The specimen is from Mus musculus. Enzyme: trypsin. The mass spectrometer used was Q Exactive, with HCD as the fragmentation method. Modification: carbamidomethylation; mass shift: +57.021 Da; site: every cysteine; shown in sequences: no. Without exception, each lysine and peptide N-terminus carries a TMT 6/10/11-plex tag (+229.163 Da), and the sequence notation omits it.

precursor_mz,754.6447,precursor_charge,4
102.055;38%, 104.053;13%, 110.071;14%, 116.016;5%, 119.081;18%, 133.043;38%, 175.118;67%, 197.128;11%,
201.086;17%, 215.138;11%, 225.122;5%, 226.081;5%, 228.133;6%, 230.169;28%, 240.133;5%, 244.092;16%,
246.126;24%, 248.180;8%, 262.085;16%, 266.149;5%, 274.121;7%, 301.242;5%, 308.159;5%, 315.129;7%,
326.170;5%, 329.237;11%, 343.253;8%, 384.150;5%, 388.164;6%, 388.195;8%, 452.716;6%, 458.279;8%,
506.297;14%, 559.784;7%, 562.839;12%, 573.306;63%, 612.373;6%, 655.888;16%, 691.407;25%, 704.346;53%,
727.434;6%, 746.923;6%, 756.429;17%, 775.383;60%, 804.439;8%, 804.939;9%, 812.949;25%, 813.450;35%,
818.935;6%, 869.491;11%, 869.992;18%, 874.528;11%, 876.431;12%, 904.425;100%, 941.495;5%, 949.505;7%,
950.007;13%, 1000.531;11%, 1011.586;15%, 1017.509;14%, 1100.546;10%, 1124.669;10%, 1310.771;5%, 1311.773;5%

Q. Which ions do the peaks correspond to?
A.
| m/z | ion |
|---|---|
| 102.055 | immonium E |
| 104.053 | immonium M |
| 110.071 | immonium H |
| 133.043 | immonium C(cam) |
| 175.118 | y1+ |
| 197.128 | int. LT-H2O |
| 201.086 | int. AE |
| 215.138 | int. LT |
| 226.081 | int. NE-H2O |
| 228.133 | int. LN |
| 230.169 | whole tag |
| 244.092 | int. NE |
| 246.126 | int. CL-CO |
| 262.085 | int. TC |
| 274.121 | int. CL |
| 301.242 | a1+ |
| 315.129 | int. NEA |
| 329.237 | b1+ |
| 388.164 | int. CLN |
| 458.279 | b2+ |
| 506.297 | y6++ |
| 562.839 | y7++ |
| 573.306 | b3+ |
| 612.373 | y8++ |
| 655.888 | y9++ |
| 691.407 | y10++ |
| 704.346 | b4+ |
| 746.923 | y11-H2O++ |
| 775.383 | b5+ |
| 804.439 | y12-NH3++ |
| 804.939 | y12-NH3++ 13C |
| 812.949 | y12++ |
| 813.450 | y12++ 13C |
| 869.491 | y13++ |
| 869.992 | y13++ 13C |
| 874.528 | y5+ |
| 876.431 | a6+ |
| 904.425 | b6+ |
| 949.505 | y14++ |
| 950.007 | y14++ 13C |
| 1011.586 | y6+ |
| 1017.509 | b7+ |
| 1100.546 | b8-H2O+ |
| 1124.669 | y7+ |
| 1310.771 | y9+ |
| 1311.773 | y9+ 13C |

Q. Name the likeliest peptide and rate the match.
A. VEDMAELTCLNEASVLHNLKDR (prob. 99%)

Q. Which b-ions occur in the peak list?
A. b1, b2, b3, b4, b5, b6 and b7.